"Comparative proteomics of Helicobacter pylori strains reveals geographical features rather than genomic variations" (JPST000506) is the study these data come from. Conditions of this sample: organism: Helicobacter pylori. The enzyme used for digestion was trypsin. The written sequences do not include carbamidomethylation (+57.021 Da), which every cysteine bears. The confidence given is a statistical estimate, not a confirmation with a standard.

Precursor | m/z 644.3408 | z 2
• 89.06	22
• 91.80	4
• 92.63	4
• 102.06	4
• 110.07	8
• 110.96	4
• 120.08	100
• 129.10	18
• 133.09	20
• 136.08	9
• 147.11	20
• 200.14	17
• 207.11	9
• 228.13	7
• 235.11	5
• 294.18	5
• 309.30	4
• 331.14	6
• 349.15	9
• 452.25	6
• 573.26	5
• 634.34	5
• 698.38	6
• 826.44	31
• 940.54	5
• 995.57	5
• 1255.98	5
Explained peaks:
ion	m/z
y1	147.11
y2	294.18
y4	452.25
y6	698.38
y8	826.44
b2	235.11
b3	349.15
y1-H2O	129.10
b3-H2O	331.14
b6-NH3	573.26
a2	207.11
NI-CO internal	200.14
NI internal	228.13
Imm-F	120.08
Candidates, best first: {"FSNIGAFVASFK": "99%"}
Mods: none | Elemental formula: C62H90N14O16 | Monoisotopic mass: 1286.6659 Da